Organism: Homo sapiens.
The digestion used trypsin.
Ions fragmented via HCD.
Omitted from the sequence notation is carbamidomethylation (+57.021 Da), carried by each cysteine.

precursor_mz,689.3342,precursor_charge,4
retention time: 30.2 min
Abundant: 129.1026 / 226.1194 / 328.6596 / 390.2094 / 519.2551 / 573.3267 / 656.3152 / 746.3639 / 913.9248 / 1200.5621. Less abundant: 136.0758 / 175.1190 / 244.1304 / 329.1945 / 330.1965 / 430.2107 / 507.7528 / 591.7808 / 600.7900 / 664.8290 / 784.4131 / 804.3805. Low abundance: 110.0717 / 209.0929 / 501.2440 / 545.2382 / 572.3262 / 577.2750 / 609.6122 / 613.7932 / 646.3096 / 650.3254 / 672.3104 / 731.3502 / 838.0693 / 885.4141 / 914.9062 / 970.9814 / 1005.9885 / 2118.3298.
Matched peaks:
175.1190	y1
390.2094	y3
519.2551	y4
656.3152	y5
328.6596	y5++
784.4131	y6
507.7528	y8++
1200.5621	y10
600.7900	y10++
664.8290	y11++
746.3639	y12++
885.4141	y14++
913.9248	y15++
609.6122	y15+++
1005.9885	y17++
244.1304	b2
430.2107	b3
545.2382	b4
501.2440	y4-H2O
591.7808	y10-H2O++
226.1194	b2-H2O
110.0717	imm(H)
136.0758	imm(Y)
Ranked matches:
- DKWDKAALGYDYKGETEKHESQR, probability 99%
Precursor error: +1.2 ppm; Explained intensity: 66%; Bond coverage: 15 of 22; From protein: Hematopoietic lineage cell-specific protein (HCLS1, P14317); Taxon: Homo sapiens; Residues the ladder does not order: D1-K2, K5-A6, A7-L8, Y10-D11, G14-E15, T16-E17, S21-Q22